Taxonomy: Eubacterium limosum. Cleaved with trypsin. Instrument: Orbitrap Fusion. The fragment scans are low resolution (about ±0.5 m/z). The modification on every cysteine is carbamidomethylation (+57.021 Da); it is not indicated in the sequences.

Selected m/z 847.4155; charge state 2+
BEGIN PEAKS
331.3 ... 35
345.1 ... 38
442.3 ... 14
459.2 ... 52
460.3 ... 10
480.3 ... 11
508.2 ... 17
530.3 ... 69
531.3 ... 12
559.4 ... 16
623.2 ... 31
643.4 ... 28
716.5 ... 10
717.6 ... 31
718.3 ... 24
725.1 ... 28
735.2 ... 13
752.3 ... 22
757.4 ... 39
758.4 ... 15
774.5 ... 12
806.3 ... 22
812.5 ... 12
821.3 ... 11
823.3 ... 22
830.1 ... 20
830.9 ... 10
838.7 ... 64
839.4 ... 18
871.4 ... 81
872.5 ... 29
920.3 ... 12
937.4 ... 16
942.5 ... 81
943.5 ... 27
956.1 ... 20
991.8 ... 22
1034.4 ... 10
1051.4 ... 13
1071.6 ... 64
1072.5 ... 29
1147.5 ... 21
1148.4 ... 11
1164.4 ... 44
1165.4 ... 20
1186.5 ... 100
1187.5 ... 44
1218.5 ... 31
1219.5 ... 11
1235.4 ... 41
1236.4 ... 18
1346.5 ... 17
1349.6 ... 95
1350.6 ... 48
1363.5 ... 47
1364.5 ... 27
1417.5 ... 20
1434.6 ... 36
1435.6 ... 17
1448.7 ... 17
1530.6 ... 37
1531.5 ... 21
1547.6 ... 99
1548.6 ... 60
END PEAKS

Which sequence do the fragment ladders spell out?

The precursor at m/z 847.4155 with charge 2+ has a neutral mass of 1692.816 Da.

y-ion series, C-terminus onward, starting at 19.018 (water plus a proton):
y? 331.3: +312.3 = tentatively R + R
y? 459.2: +127.9 = K/Q
y? 530.3: +71.1 = A
y? 643.4: +113.1 = L/I
y? 757.4: +114.0 = N
y? 871.4: +114.0 = N
y? 942.5: +71.1 = A
y? 1071.6: +129.1 = E
y? 1186.5: +114.9 = D
y? 1349.6: +163.1 = Y
y? 1448.7: +99.1 = V
From the last y ion up to MH+: 245.1 = a gap that fits M + N (order open)

The b series is read from the N-terminus and starts from a proton (1.007):
b? 345.1: +344.1 = a gap of unknown composition
b? 508.2: +163.1 = Y
b? 623.2: +115.0 = D
b? 752.3: +129.1 = E
b? 823.3: +71.0 = A
b? 937.4: +114.1 = N
b? 1051.4: +114.0 = N
b? 1164.4: +113.0 = L/I
b? 1235.4: +71.0 = A
b? 1363.5: +128.1 = K/Q
b? 1434.6: +71.1 = A
b? 1547.6: +113.0 = L/I
From the final b ion to the full peptide (MH+, water subtracted): 128.2 = K/Q

Combined: [gap 245.1]VYDEANNLA(K/Q)AL(K/Q). These steps give only the mass of each gap. L is written for L/I.

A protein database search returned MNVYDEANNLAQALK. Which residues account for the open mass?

MN weighs 245.083, for the gap of 245.1.
Whole peptide: calculated 1692.814 Da, measured 1692.816.

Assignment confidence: 0.99
Assigned peaks: y3 = 331.3; b3 = 345.1; y4-NH3 = 442.3; y4 = 459.2; y4 13C = 460.3; b4 = 508.2; y5 = 530.3; y5 13C = 531.3; b5 = 623.2; y6 = 643.4; y13++ = 725.1; b6-NH3 = 735.2; b6 = 752.3; y7 = 757.4; y7 13C = 758.4; b7-NH3 = 806.3; b7 = 823.3; precursor-H2O++ = 838.7; y8 = 871.4; y8 13C = 872.5; b8-NH3 = 920.3; b8 = 937.4; y9 = 942.5; y9 13C = 943.5; b9-NH3 = 1034.4; b9 = 1051.4; y10 = 1071.6; y10 13C = 1072.5; b10-NH3 = 1147.5; b10-NH3 13C = 1148.4; b10 = 1164.4; b10 13C = 1165.4; y11 = 1186.5; y11 13C = 1187.5; b11-NH3 = 1218.5; b11-NH3 13C = 1219.5; b11 = 1235.4; b11 13C = 1236.4; b12-NH3 = 1346.5; y12 = 1349.6; y12 13C = 1350.6; b12 = 1363.5; b12 13C = 1364.5; b13-NH3 = 1417.5; b13 = 1434.6; b13 13C = 1435.6; y13 = 1448.7; b14 = 1547.6; b14 13C = 1548.6